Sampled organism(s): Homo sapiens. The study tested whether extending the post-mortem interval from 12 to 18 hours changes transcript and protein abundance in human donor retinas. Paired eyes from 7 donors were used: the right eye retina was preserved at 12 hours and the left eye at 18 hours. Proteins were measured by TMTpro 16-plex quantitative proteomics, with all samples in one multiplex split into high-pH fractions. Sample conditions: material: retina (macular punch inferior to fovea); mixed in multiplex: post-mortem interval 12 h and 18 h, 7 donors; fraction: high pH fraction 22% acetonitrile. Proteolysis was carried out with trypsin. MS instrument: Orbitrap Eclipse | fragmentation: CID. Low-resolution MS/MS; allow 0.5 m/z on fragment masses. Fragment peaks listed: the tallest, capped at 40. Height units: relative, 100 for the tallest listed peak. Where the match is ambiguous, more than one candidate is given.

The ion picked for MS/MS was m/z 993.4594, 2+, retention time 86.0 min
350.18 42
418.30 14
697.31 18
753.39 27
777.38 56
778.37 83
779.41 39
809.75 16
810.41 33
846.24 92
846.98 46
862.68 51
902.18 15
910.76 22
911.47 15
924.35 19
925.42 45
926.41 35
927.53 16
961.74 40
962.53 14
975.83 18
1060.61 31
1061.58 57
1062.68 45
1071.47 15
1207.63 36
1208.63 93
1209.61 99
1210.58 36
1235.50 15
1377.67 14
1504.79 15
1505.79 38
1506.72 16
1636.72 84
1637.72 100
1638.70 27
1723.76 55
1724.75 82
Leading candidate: [TMTpro]-DYNPYNYSDSISPF, fair
Measured neutral mass: 1984.904 Da
Peaks accounted for:
* 350.18 = y3
* 697.31 = b3
* 1071.47 = b6
* 1636.72 = b11
* 1723.76 = b12
* 777.38 = b4-NH3
* 1637.72 = b11 isotope